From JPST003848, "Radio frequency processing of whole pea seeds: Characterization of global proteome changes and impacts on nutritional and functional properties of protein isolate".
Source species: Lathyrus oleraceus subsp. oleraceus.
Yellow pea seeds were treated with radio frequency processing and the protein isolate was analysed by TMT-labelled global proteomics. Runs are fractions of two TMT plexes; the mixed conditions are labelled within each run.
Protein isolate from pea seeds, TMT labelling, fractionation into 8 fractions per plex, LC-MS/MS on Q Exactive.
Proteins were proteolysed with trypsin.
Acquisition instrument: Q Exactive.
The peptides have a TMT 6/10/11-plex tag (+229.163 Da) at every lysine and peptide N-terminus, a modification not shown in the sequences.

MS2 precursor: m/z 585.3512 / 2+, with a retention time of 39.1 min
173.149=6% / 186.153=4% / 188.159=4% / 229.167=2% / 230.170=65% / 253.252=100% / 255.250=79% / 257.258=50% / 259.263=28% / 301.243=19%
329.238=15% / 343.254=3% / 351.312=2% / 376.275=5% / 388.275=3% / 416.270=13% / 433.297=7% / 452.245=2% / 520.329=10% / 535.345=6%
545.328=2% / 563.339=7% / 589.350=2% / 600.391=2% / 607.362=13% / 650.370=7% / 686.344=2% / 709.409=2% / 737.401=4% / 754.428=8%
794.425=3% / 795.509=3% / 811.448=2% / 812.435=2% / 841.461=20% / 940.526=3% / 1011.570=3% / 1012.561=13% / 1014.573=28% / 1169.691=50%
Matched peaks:
* 376.28 = y1
* 433.30 = y2
* 520.33 = y3
* 607.36 = y4
* 754.43 = y5
* 841.46 = y6
* 329.24 = b1
* 416.27 = b2
* 563.34 = b3
* 650.37 = b4
* 737.40 = b5
* 794.43 = b6
* 589.35 = y4-H2O
* 545.33 = b3-H2O
* 301.24 = a1
* 388.28 = a2
* 535.35 = a3
* 709.41 = a5
* 1169.69 = parent
* 230.17 = cleaved tag
Best match: VSFSSGK
How sure: 0.99
Chemical formula: C47[13C]8H90N10[15N]2O15
Error: +1.8 ppm
Matched intensity: 43%
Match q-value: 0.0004
Order taken from the database: none